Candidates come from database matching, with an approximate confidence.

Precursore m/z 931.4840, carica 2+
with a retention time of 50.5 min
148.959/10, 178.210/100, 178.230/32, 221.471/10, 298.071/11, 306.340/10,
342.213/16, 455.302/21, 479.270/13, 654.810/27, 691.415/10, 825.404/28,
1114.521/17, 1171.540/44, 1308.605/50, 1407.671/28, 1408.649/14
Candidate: LVK[GG]VHGGTTADMIYSR, probability 90%
Monoisotopic mass: 1860.9516 Da
Mass error: +1.0 ppm
Explained intensity: 58%
Cleavages seen: 5 of 15
Protein match: E3 ubiquitin-protein ligase RNF213 (RNF213, Q63HN8)
Residues: 2448-2463
Species: Homo sapiens
Observed mass: 1860.953 Da
Explained peaks:
y12 1308.605
y11 1171.540
y14 2+ 825.404
y13 1407.671
y12 2+ 654.810
b3 455.302
y10 1114.521
int VK[GG] 342.213
int K[GG]VH 479.270
b5 691.415

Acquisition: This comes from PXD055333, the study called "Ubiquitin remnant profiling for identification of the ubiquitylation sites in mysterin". Taxonomy: Homo sapiens. Conditions of this sample: strain: HEK293T; material: cells; genotype: mysterin RING finger and RZ finger mutant (H4014N/H4509A) overexpression; extract: K-ε-GG ubiquitin remnant peptide enrichment. Enzyme: trypsin. Note that the data were acquired on Orbitrap Fusion Lumos with HCD fragmentation.